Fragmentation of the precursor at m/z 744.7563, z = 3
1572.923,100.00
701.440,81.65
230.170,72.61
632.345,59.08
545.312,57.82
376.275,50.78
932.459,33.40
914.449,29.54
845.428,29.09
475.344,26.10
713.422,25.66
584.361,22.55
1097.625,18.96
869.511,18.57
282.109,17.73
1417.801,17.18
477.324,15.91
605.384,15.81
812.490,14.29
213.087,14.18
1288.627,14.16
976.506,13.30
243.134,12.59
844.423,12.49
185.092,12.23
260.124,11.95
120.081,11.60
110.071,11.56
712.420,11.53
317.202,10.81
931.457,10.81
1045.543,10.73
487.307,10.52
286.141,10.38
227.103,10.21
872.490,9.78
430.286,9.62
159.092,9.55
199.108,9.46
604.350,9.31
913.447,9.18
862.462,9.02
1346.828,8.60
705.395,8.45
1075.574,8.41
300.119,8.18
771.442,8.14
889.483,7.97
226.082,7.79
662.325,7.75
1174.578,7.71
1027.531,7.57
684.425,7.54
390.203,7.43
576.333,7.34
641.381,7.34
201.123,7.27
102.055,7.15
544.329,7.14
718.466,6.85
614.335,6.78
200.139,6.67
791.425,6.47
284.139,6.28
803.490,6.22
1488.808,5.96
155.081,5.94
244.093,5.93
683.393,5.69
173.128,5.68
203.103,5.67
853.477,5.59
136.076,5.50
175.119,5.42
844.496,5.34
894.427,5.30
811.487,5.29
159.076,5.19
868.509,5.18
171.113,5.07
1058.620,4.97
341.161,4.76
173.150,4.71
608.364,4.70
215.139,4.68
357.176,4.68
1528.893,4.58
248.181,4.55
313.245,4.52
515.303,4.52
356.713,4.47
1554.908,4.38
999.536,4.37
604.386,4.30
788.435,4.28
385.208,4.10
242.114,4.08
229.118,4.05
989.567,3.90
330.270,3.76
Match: [TMT6plex]-QFASQANVVGPWIQTK[TMT6plex]
Posterior probability: 0.99
Formula: C97[13C]8H164N24[15N]2O27; Calculated mass: 2231.2468 Da; Share of listed intensity explained: 28%; Backbone bonds with an ion: 10 of 15; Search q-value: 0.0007; Protein: Alpha-actinin-4 (ACTN4, O43707); Protein's organism: Homo sapiens
Annotated peaks:
120.081 imm F
159.092 imm W
230.170 intact tag
341.161 int GPW
376.275 y1+
477.324 y2+
576.333 b3+
605.384 y3+
701.440 y4-NH3+
712.420 y11-H2O++
718.466 y4+
791.425 b5+
845.428 b6-NH3+
862.462 b6+
976.506 b7+
1058.620 y7+
1075.574 b8+

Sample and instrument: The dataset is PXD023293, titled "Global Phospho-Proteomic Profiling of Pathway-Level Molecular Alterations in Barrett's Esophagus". Organism(s): Homo sapiens. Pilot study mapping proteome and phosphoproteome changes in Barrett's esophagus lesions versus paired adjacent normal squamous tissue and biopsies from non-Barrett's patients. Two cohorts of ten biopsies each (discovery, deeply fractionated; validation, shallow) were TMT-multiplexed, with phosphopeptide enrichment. Peptides were generated by digestion with trypsin. Instrument of acquisition: Q Exactive HF-X. Processing: isotope clusters collapsed and converted to charge 1; other peaks left as measured.